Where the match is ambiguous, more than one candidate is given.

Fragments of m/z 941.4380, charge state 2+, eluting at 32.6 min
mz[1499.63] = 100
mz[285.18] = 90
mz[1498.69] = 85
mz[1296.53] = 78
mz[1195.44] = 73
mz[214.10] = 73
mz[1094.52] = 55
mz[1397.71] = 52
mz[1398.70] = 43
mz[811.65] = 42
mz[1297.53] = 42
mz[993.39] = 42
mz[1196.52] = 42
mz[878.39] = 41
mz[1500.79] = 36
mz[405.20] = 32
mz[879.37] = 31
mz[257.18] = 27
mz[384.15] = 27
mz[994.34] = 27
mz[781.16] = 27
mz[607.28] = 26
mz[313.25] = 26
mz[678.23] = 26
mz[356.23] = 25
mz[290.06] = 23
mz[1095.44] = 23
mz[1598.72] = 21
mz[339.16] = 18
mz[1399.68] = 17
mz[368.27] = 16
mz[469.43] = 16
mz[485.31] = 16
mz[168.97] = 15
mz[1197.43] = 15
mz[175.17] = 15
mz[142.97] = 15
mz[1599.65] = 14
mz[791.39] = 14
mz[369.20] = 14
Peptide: AAAAVTTTTTDSLASDDDR
Confidence in the match: 99%
Close rivals: none found
Modified residues: none; Chemical formula: C74H124N22O35
Identified fragments:
b4: 285.18
y14: 1498.69
y12: 1296.53
y11: 1195.44
b3: 214.10
y10: 1094.52
y13: 1397.71
y13 13C: 1398.70
y12 13C: 1297.53
y9: 993.39
y11 13C: 1196.52
y8: 878.39
y3: 405.20
a4: 257.18
b5: 384.15
y9 13C: 994.34
y5: 607.28
y6: 678.23
a5: 356.23
y2: 290.06
y10 13C: 1095.44
b6: 485.31
y1: 175.17
b2: 142.97
y7: 791.39

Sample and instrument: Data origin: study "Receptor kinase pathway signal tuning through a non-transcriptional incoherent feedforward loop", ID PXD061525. The sample was prepared from Arabidopsis thaliana. Sample details: treatment: CLE45 peptide; material: roots; dose: 20 nM; time: 3 h treatment; extract: anti-GFP immunoprecipitate, gel lane 15-250 kDa. Peptides were generated by digestion with trypsin. The instrument was Orbitrap Fusion. Fragments were measured at unit resolution, so match them within 0.5 m/z.